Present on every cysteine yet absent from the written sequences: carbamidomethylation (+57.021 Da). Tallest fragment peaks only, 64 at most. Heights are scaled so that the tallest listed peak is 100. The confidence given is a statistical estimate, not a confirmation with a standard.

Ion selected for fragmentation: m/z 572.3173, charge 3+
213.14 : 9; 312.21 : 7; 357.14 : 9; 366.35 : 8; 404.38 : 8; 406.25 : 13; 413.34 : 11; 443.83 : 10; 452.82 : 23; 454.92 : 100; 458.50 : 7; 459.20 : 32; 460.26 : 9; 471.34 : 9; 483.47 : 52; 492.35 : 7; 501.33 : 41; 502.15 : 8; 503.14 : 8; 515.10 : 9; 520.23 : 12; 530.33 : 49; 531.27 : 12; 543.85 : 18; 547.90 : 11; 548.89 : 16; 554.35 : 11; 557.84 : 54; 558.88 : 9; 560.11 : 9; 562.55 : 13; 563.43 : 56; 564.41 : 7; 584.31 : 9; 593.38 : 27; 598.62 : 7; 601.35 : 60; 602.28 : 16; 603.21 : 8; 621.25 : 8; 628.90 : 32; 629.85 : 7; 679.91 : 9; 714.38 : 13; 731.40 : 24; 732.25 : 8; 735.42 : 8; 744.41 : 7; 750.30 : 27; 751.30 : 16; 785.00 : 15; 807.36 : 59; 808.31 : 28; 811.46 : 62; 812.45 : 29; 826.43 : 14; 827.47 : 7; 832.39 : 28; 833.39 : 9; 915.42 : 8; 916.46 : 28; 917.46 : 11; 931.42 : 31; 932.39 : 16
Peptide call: KVEYTEGPPLAAGGVVK
How sure: 99%
Intensity explained: 69%; Backbone bonds with an ion: 11 of 16; Precursor neutral mass: 1713.930 Da; Order not shown by the fragments: K1-V2, G13-K17
Identified fragments: y5 459.20, y6 530.33, y7 601.35, y8 714.38, y9 811.46, y9^2+ 406.25, y10^2+ 454.92, y11^2+ 483.47, y12^2+ 547.90, y13^2+ 598.62, y14^2+ 679.91, y15^2+ 744.41, b3 357.14, b4 520.23, b5 621.25, b6 750.30, b7 807.36, b7^2+ 404.38, b8^2+ 452.82, b9^2+ 501.33, b10^2+ 557.84, b11^2+ 593.38, b12^2+ 628.90, b4-17 503.14, b8-18^2+ 443.83, b10-18^2+ 548.89, y7-17 or b11-18^2+ 584.31, b15^2+ or y15-18^2+ 735.42, b16^2+ or y16-18^2+ 785.00, y5 iso1 460.26, y6 iso1 531.27, y7 iso1 602.28, b6 iso1 751.30, b7 iso1 808.31, y9 iso1 812.45

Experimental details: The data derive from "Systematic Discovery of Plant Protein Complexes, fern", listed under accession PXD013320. The biological material was derived from Ceratopteris richardii. Experimental condition: run type: fraction series; material: frond extract; extract: native extract, size exclusion chromatography. Digestion protease: trypsin. The experiment used Orbitrap Fusion as its mass spectrometer. The fragment scans are low resolution (about ±0.5 m/z).